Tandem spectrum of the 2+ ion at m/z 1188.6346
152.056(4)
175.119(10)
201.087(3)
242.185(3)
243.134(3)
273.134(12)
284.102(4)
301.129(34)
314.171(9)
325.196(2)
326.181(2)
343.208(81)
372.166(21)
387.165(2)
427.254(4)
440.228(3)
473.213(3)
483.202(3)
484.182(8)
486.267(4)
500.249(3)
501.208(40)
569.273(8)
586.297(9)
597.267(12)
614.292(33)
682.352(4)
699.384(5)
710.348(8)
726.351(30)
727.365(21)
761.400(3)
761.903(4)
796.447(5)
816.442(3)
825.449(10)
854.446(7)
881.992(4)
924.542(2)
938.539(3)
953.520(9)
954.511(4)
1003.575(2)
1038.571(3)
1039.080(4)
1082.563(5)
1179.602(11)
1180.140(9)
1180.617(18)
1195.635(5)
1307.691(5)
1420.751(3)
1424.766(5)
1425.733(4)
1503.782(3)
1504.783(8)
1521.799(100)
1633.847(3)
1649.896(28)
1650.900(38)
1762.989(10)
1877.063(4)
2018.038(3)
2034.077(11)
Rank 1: NWAELIKPTQLEVKPGNDPAR
How sure: near certain, 99%
Runners-up: none
Formula: C106H170N30O32
Calculated mass: 2375.2597 Da
Mass error: -2.1 ppm
Explained intensity: 87%
Cleavages seen: 14 of 20
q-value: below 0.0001
Source protein: DNA-directed RNA polymerase subunit alpha (rpoA, Q5LW32)
Taxon: Ruegeria pomeroyi
Residues the ladder does not order: N1-W2, T9-Q10, P15-D18, P19-A20
Peak labels: 175.119 = y1, 201.087 = AE internal, 242.185 = IK internal, 243.134 = EL internal, 273.134 = a2, 284.102 = b2-NH3, 301.129 = b2, 314.171 = AEL internal, 325.196 = y3-H2O, 326.181 = y3-NH3, 343.208 = y3, 372.166 = b3, 387.165 = WAE internal, 427.254 = AELI internal, 440.228 = y4-H2O, 473.213 = a4, 483.202 = b4-H2O, 484.182 = b4-NH3, 500.249 = WAEL internal, 501.208 = b4, 586.297 = a5, 597.267 = b5-NH3, 614.292 = b5, 699.384 = a6, 710.348 = b6-NH3, 726.351 = y7, 727.365 = b6, 761.400 = y14^2, 761.903 = b13^2, 816.442 = y15-H2O^2, 825.449 = y15^2, 854.446 = y8, 881.992 = y16^2, 938.539 = y17^2, 953.520 = y9, 1038.571 = y19^2, 1039.080 = y19^2+i, 1082.563 = y10, 1195.635 = y11, 1424.766 = y13, 1503.782 = y14-H2O, 1504.783 = y14-NH3, 1521.799 = y14, 1649.896 = y15, 1650.900 = b14, 1762.989 = y16, 2034.077 = b18

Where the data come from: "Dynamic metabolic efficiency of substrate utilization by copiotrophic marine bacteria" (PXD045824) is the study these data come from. The study's record names Alteromonas macleodii and Ruegeria pomeroyi DSS-3. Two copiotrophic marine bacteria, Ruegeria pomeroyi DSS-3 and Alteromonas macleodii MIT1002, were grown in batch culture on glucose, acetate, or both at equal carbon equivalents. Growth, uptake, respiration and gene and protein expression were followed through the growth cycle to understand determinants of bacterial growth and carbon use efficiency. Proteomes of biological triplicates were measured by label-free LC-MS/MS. The sample: strain: DSS-3; material: cells; medium: glucose + acetate. Cleaved with trypsin. Run on Orbitrap Fusion.